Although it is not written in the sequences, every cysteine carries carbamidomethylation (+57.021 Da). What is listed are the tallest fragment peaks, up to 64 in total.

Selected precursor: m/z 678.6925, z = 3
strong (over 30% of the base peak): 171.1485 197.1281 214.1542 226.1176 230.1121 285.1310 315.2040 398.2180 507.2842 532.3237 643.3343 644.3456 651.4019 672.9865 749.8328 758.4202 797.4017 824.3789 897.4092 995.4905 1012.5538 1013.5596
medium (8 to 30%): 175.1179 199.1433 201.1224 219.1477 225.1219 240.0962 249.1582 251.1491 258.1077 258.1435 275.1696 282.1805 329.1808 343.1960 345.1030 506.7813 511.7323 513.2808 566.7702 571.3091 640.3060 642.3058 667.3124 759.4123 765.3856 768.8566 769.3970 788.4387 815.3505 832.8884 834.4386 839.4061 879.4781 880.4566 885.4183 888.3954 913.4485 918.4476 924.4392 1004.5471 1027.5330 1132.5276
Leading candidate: VVELPKTEEGLGFNIM[+15.9949]GGK (low, 50%)
Measured neutral mass: 2033.056 Da
Explained peaks: {"171.1485": "a2", "199.1433": "b2", "513.2808": "b9 2+", "797.4017": "y15 2+", "839.4061": "y8", "879.4781": "b8-NH3", "918.4476": "y17 2+"}

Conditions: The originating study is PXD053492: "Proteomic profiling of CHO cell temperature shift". The sample material stems from Cricetulus griseus. Experimental condition: strain: CHO-K1 (monoclonal antibody producing); material: cells; medium: SFM-II; treatment: 37 °C (no shift). Protein cleavage by trypsin. Acquisition details: instrument Orbitrap Eclipse, fragmentation HCD.